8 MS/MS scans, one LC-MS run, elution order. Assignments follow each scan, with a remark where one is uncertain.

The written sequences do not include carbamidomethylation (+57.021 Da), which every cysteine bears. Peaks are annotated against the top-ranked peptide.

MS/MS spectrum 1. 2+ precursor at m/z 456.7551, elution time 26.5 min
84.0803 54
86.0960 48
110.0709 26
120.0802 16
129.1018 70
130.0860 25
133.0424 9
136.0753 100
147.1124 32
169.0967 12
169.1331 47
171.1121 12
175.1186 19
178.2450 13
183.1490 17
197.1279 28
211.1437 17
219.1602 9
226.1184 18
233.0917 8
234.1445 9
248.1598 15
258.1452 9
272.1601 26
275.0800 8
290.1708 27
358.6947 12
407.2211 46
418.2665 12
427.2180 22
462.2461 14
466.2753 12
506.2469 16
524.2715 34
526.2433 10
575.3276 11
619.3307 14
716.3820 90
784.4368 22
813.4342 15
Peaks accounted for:
ion	m/z
y(1) +K	147.1124
y(2) +E(me)	290.1708
y(4) +TD	506.2469
y(5) +I	619.3307
y(6) +P	716.3820
y(6)^2	358.6947
y(7) +P	813.4342
y(7)^2	407.2211
b(2) +VP	197.1279
y(1)-H2O	129.1018
y(1)-NH3	130.0860
y(2)-H2O	272.1601
a(2)	169.1331
internal PI-CO	183.1490
internal PI	211.1437
internal PITD	427.2180
internal PPITD	524.2715
imm K-NH3	84.0803
imm L/I	86.0960
Ranked matches: {"VPPITDE(me)K": 0.90}
Calculated mass: 911.4964 Da; Share of listed intensity explained: 64%

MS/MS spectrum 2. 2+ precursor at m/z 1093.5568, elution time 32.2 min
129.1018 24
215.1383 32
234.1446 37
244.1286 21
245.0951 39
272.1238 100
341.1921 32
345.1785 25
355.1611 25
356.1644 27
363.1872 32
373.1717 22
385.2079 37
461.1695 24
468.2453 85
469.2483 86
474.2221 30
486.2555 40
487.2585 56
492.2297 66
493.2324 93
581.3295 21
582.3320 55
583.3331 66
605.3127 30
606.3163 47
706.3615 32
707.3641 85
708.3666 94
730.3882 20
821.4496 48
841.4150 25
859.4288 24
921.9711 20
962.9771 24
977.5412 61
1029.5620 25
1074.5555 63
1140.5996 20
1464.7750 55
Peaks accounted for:
ion	m/z
y(3) +HGK	341.1921
y(5) +NK	583.3331
y(10)	1140.5996
y(13) +PNI	1464.7750
y(17)^2	962.9771
y(1)-H2O	129.1018
Ranked matches: {"IFPM(ox)ESPNIESIEVNKHGK via the M+1 peak": 0.80, "anything else": 0.20}

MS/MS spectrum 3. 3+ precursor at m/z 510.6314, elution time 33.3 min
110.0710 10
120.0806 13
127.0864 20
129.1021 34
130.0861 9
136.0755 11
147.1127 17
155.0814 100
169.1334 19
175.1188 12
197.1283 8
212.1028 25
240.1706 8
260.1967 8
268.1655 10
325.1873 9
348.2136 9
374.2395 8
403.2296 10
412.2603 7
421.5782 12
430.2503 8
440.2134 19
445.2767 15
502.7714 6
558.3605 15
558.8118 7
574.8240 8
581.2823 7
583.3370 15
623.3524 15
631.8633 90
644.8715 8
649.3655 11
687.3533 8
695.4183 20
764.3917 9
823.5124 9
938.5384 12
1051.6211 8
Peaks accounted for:
ion	m/z
y(1) +K	147.1127
y(2) +L	260.1967
y(3) +N	374.2395
y(4) +A	445.2767
y(5) +I	558.3605
y(6) +H	695.4183
y(6)^2	348.2136
y(7) +K	823.5124
y(7)^2	412.2603
y(8) +D	938.5384
y(9) +L	1051.6211
y(10)^2 +N	583.3370
y(11)^2 +P	631.8633
y(11)^3	421.5782
b(2) +(+26)-AG	155.0814
b(3) +L	268.1655
y(1)-H2O	129.1021
y(1)-NH3	130.0861
y(10)-NH3^2	574.8240
y(11)-NH3^2	623.3524
a(2)	127.0864
a(3)	240.1706
internal PN	212.1028
internal LPN	325.1873
internal PNLD	440.2134
imm H	110.0710
Ranked matches: {"(+26)-AGLPNLDKHIANLK": 0.85, "anything else": 0.15}
Calculated mass: 1528.8726 Da; Share of listed intensity explained: 79%

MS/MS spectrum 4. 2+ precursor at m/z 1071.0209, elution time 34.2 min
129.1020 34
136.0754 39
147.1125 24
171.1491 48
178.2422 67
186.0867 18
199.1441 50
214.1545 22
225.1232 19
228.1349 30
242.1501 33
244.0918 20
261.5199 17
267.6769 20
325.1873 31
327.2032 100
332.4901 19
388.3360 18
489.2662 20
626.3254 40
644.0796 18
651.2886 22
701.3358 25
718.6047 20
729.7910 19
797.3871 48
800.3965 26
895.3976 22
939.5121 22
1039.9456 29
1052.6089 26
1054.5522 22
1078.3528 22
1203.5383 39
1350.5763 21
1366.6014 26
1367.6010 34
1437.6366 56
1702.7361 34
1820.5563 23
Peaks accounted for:
ion	m/z
y(1) +K	147.1125
y(4) +NID	489.2662
y(5) +H	626.3254
y(7) +GN	797.3871
y(10) +YQN(deam)	1203.5383
y(11) +Y	1366.6014
y(12) +A	1437.6366
b(2) +VV	199.1441
b(3) +Q	327.2032
y(1)-H2O	129.1020
y(8)-NH3	895.3976
a(2)	171.1491
internal QL-CO	214.1545
internal VQ	228.1349
internal QL	242.1501
internal QN(deam)	244.0918
imm Y	136.0754
y(11) iso1	1367.6010
Ranked matches: {"VVQLTYAYYQN(deam)GNHNIDK": 0.95}
Calculated mass: 2140.0225 Da; Share of listed intensity explained: 56%

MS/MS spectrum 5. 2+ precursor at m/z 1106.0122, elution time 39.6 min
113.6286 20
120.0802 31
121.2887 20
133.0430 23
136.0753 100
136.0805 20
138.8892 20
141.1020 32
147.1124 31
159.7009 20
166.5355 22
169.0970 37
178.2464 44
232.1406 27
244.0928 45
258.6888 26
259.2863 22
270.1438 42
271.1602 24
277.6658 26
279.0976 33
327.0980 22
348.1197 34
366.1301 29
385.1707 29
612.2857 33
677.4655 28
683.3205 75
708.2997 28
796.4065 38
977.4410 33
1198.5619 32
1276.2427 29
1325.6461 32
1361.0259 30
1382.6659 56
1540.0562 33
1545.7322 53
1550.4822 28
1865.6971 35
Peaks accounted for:
ion	m/z
y(2) +GR	232.1406
y(5) +HNE	612.2857
y(6) +A	683.3205
y(7) +I	796.4065
y(12)	1325.6461
y(13) +G	1382.6659
y(14) +Y	1545.7322
b(3) +GEG	244.0928
imm F	120.0802
imm C(cam)	133.0430
imm Y	136.0753
Ranked matches: {"GEGLCFYGSEEAIIAHNEGR via the M+2 peak": 0.90}
Calculated mass: 2207.9906 Da; Share of listed intensity explained: 38%

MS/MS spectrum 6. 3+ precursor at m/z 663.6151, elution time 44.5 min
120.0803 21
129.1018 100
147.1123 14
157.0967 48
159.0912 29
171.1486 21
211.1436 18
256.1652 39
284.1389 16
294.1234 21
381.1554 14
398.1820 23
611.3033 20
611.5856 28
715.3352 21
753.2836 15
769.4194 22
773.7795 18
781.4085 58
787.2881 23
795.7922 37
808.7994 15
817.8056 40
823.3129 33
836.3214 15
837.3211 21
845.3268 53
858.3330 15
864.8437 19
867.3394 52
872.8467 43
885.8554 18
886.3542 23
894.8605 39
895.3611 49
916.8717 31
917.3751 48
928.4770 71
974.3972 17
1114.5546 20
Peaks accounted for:
ion	m/z
y(5)	715.3352
y(12)^2	753.2836
y(13)^2 +E	817.8056
y(14)^2 +V	867.3394
y(15)^2 +V	916.8717
y(15)^3	611.5856
b(2) +GV	157.0967
b(3) +V	256.1652
y(6)-NH3	858.3330
y(13)-H2O^2	808.7994
a(2)	129.1018
imm F	120.0803
imm W	159.0912
y(15)^2 iso1	917.3751
Ranked matches: {"GVVVEEFTGTGCPWCPR plus a calcium ion in place of two protons (+37.947 Da), site not determined": 0.40, "anything else": 0.60}

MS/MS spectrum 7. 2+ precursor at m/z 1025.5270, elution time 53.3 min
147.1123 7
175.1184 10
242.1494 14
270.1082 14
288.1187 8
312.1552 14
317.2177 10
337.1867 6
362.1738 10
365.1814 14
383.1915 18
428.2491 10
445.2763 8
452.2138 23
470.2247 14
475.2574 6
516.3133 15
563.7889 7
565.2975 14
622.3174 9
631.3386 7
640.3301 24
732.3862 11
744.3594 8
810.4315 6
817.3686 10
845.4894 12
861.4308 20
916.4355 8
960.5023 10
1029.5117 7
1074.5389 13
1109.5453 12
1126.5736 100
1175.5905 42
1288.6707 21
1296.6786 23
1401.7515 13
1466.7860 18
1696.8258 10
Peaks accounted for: none made
Ranked matches: no reliable match

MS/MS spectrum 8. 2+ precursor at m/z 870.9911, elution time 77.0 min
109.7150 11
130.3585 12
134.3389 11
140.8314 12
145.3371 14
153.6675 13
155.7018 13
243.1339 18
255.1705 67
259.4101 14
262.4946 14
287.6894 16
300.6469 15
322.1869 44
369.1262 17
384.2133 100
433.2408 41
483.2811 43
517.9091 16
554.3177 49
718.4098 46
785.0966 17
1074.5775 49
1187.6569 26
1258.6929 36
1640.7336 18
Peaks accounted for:
ion	m/z
y(4)	433.2408
y(7) +TAI	718.4098
y(10) +NEI	1074.5775
y(11) +I	1187.6569
y(12) +A	1258.6929
b(2) +(fo)-II	255.1705
b(3) +E	384.2133
b(4) +V	483.2811
b(5) +A	554.3177
internal IE	243.1339
Ranked matches: {"(fo)-IIEVAINEITAITGQK": 0.40, "anything else": 0.60}

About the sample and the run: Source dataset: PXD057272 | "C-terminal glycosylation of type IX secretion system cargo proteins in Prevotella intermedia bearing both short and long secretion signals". Sample species: Prevotella intermedia ATCC 25611 = DSM 20706. The sample: strain: ATCC 25611; medium: brain-heart infusion and tryptic soy broth with hemin, vitamin K and cysteine; time: 24 h growth. Proteolysis was carried out with trypsin. Acquisition was done on Orbitrap Fusion Lumos.